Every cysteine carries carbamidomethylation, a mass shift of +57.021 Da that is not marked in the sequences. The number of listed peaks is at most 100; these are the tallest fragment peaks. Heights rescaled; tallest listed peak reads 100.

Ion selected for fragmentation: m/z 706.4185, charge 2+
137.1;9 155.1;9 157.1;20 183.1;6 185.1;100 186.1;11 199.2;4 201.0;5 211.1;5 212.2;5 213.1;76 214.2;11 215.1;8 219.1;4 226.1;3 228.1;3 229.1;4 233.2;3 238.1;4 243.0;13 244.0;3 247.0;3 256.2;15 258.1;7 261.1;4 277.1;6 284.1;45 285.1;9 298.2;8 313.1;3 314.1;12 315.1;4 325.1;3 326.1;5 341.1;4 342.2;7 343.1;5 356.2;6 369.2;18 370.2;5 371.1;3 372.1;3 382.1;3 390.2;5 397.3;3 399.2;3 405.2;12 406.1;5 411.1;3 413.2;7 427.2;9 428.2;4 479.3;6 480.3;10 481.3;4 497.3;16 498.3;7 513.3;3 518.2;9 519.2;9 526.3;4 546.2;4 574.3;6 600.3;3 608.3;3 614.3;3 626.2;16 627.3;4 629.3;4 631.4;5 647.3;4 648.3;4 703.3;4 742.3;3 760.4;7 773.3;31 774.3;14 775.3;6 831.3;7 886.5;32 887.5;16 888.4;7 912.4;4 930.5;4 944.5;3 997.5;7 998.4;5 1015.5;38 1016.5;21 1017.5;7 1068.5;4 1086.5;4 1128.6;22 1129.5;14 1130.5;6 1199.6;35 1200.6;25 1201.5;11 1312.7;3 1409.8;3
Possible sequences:
1. VLALELFEQITK(+8.01) | 99%
Theoretical neutral mass: 1410.8214 Da; Share of listed intensity explained: 60%; Bond coverage: 10 of 11; Species: Homo sapiens
Annotation: {"155.1": "y1", "369.2": "y3", "497.3": "y4", "626.2": "y5", "773.3": "y6", "886.5": "y7", "1015.5": "y8", "1128.6": "y9", "1199.6": "y10", "600.3": "y10^2+", "1312.7": "y11", "213.1": "b2", "284.1": "b3", "397.3": "b4", "526.3": "b5", "137.1": "y1-H2O", "238.1": "y2-H2O", "479.3": "y4-H2O", "480.3": "y4-NH3", "608.3": "y5-H2O", "997.5": "y8-H2O", "185.1": "a2", "256.2": "y2 or a3", "370.2": "y3 isotope", "627.3": "y5 isotope", "774.3": "y6 isotope", "887.5": "y7 isotope", "1016.5": "y8 isotope", "1129.5": "y9 isotope", "1200.6": "y10 isotope"}

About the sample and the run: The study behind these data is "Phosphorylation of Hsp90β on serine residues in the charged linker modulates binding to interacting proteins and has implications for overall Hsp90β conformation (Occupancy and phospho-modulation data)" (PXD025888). The sample originates from Homo sapiens. Run on Orbitrap Fusion. Fragment m/z values are accurate only to about 0.5.